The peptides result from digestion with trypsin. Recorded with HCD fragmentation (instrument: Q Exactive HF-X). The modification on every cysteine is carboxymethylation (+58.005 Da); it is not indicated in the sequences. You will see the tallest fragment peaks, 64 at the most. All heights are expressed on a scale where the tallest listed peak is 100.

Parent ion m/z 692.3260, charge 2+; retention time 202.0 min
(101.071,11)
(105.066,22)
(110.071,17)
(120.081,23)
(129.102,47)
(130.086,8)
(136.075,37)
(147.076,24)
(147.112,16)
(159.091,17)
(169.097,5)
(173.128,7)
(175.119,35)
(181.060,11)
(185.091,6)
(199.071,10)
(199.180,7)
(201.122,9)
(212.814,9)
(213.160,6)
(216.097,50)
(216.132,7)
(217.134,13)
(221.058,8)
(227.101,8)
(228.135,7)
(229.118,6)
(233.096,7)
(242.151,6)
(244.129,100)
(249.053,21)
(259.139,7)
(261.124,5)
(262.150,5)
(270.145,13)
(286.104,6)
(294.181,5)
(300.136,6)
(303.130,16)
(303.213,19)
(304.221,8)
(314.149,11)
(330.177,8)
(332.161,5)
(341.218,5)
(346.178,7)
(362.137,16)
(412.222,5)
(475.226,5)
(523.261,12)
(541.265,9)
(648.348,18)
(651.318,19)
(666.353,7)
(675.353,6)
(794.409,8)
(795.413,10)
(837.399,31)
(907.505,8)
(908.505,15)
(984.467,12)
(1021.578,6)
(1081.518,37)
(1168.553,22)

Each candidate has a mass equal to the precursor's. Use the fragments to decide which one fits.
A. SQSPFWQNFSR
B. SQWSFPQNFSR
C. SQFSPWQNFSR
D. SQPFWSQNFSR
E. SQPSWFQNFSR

Choose A, SQSPFWQNFSR.

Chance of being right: 99%
Assignments: 101.07 Imm-Q; 120.08 Imm-F; 159.09 Imm-W; 175.12 y1; 199.07 b2-NH3; 216.10 b2; 262.15 y2; 286.10 b3-NH3; 303.13 b3; 314.15 SPF-H2O internal; 332.16 SPF internal; 523.26 y4; 541.27 y8++; 651.32 y5; 837.40 y6; 984.47 y7; 1081.52 y8; 1168.55 y9